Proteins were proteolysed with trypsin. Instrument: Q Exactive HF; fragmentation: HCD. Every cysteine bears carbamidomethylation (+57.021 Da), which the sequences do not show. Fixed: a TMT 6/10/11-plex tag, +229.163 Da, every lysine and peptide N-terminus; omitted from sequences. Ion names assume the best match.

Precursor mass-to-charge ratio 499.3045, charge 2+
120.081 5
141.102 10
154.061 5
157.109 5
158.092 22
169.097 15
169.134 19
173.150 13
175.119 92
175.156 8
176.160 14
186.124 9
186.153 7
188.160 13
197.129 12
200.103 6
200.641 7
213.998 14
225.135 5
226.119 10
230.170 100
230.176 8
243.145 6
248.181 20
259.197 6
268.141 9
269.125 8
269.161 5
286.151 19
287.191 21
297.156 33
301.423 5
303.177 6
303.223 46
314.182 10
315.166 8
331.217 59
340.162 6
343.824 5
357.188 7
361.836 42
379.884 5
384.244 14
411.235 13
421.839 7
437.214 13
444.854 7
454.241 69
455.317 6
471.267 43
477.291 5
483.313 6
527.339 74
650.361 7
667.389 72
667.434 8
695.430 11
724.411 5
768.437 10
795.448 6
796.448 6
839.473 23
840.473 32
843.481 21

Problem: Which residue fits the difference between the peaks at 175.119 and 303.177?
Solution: For a gap of 128.058, the match is glutamine (Q), with residue mass 128.059.

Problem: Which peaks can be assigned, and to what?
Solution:
141.10: int. PA-CO
157.11: y1-H2O
158.09: y1-NH3
169.10: int. PA
169.13: int. PV-CO
175.12: y1
197.13: int. PV
200.10: int. AQ
230.17: tag ion
286.15: y2-NH3
297.16: int. PAQ
303.18: y2
303.22: a1
331.22: b1
357.19: y3-NH3
454.24: y4-NH3
471.27: y4
527.34: b3
650.36: y6-NH3
667.39: y6
667.43: a5
695.43: b5

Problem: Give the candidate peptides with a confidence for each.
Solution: TPVPAQR (probable)

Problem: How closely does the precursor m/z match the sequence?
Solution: The calculated value is m/z 499.3032, and the resulting error is +2.5 ppm.

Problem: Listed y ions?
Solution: y1, y2, y4 and y6.

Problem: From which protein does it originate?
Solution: RAF proto-oncogene serine/threonine-protein kinase (Raf1, Q99N57), residues 310 to 316.